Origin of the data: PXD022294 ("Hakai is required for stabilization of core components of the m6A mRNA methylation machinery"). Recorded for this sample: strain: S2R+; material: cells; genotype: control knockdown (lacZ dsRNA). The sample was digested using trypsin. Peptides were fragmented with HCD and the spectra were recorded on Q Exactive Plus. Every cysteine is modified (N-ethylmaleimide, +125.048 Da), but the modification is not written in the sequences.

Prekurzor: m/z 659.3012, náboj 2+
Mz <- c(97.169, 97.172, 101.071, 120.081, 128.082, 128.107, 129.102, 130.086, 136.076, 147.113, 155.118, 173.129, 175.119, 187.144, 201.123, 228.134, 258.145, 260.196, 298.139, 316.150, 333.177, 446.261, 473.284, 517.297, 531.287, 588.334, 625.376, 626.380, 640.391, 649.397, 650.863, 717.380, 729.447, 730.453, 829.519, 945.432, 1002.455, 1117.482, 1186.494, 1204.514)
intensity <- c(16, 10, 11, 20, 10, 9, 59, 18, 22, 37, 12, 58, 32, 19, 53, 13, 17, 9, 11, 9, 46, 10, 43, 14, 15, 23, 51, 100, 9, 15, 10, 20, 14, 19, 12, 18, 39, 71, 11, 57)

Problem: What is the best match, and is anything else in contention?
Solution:
1. LSDGCEAAIGEK: 0.99

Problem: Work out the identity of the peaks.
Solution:
* 129.102 = y1-H2O
* 130.086 = y1-NH3
* 147.113 = y1
* 173.129 = a2
* 201.123 = b2
* 258.145 = y2-H2O
* 298.139 = b3-H2O
* 316.150 = b3
* 333.177 = y3
* 446.261 = y4
* 517.297 = y5
* 588.334 = y6
* 717.380 = y7
* 945.432 = y8
* 1002.455 = y9
* 1117.482 = y10
* 1186.494 = y11-H2O
* 1204.514 = y11

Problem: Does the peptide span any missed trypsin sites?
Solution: Missed cleavages: none.